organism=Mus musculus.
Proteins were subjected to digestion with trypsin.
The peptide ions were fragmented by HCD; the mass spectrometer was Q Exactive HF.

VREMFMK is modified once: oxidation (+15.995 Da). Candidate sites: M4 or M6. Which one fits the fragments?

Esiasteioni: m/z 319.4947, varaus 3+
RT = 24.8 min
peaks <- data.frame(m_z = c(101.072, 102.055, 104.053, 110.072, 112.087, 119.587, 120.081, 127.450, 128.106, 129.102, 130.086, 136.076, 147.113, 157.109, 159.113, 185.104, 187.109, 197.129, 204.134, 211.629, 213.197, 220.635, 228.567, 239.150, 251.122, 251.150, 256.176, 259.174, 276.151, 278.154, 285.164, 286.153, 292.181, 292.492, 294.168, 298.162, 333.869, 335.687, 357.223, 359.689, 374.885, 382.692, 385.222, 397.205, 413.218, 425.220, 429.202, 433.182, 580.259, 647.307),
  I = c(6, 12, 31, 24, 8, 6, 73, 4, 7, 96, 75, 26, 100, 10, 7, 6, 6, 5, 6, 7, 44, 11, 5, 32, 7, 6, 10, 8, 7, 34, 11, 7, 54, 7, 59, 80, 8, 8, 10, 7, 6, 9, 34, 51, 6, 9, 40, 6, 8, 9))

y_2 at 278.154 and y_3 at 425.220 will fit M4 but will not fit M6. The peptide is VREM(+15.99)FMK, with the modification on M4.

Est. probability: 99%
Peak assignments:
* 102.055 = imm. E
* 104.053 = imm. M
* 112.087 = imm. R-NH3
* 119.587 = b_2-H2O²⁺
* 120.081 = b_2-NH3²⁺
* 129.102 = y_1-H2O
* 130.086 = y_1-NH3
* 147.113 = y_1
* 239.150 = b_2-NH3
* 256.176 = b_2
* 278.154 = y_2
* 286.153 = RE internal
* 298.162 = p-CH4SO³⁺
* 357.223 = a_3
* 385.222 = b_3
* 397.205 = y_6-CH4SO²⁺
* 425.220 = y_3
* 429.202 = y_6²⁺